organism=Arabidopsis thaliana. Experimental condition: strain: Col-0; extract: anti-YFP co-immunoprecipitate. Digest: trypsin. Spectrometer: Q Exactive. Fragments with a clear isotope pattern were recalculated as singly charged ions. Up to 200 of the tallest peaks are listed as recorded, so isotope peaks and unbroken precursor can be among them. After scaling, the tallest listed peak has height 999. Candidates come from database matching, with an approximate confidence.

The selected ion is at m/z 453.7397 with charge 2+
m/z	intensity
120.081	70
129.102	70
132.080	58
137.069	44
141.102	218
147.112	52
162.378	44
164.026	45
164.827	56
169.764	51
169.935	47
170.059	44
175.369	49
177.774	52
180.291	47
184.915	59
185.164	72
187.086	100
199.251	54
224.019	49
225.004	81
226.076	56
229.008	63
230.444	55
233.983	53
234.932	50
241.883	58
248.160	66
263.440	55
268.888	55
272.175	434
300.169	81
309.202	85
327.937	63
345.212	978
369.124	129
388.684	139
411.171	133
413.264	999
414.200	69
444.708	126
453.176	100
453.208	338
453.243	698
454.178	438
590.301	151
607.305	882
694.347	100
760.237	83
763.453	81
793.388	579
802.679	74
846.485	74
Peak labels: 147.112 y1; 248.160 y2; 345.212 y3; 607.305 y5; 793.388 y6; 300.169 b2; 129.102 y1-H2O; 388.684 y6-NH3^2; 272.175 a2; 120.081 imm(F)
Proposed sequence: LWFDPTK - 0.95
Formula: C45H63N9O11
Monoisotopic mass: 905.4647 Da
Bonds covered: 5 of 6
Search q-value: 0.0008
Precursor neutral mass: 905.465 Da
Residues whose order the peaks leave open: F3-D4